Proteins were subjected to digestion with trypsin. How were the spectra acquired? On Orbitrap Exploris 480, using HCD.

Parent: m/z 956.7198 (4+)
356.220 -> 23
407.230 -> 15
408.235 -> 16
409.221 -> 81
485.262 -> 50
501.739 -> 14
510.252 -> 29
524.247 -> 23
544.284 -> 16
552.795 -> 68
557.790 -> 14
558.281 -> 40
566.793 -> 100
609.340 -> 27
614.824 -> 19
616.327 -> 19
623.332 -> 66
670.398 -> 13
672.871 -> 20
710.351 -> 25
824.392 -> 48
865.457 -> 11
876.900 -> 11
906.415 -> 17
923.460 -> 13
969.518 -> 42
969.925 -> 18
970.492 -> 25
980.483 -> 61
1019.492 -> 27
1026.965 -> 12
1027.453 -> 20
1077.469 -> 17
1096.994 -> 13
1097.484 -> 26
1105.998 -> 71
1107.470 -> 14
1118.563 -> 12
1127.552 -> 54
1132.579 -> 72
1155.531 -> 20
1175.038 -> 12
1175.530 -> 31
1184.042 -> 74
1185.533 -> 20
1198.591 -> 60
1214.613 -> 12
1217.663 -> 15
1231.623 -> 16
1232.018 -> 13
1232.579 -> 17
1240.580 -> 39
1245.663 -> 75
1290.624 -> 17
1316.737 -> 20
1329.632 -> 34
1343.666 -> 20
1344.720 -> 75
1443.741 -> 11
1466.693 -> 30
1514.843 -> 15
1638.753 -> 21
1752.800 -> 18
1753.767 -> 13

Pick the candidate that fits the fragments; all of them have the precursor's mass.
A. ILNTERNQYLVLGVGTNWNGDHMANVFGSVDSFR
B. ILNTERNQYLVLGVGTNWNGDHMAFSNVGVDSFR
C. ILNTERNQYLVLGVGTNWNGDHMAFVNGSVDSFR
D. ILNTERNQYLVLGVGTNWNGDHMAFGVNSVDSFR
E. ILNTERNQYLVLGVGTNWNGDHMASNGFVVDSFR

D. Count of matched b and y ions: 26 for A, 26 for B, 27 for C, 29 for D and 25 for E.

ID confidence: very high, 99%
Peak assignments:
409.221 → y3
485.262 → b8 2+
524.247 → y4
557.790 → b9-H2O 2+
558.281 → b9-NH3 2+
566.793 → b9 2+
614.824 → b10-NH3 2+
623.332 → b10 2+
672.871 → b11 2+
710.351 → y6
824.392 → y7
876.900 → y16 2+
923.460 → y8
969.518 → b8
969.925 → y17 2+
980.483 → y9
1026.965 → y18 2+
1077.469 → y19 2+
1096.994 → y20-H2O 2+
1097.484 → y20-NH3 2+
1105.998 → y20 2+
1127.552 → y10
1132.579 → b9
1155.531 → y21 2+
1175.038 → y22-H2O 2+
1175.530 → y22-NH3 2+
1184.042 → y22 2+
1198.591 → y11
1217.663 → a10
1240.580 → y23 2+
1245.663 → b10
1316.737 → a11
1329.632 → y12
1344.720 → b11
1466.693 → y13
1514.843 → b13
1638.753 → y15
1752.800 → y16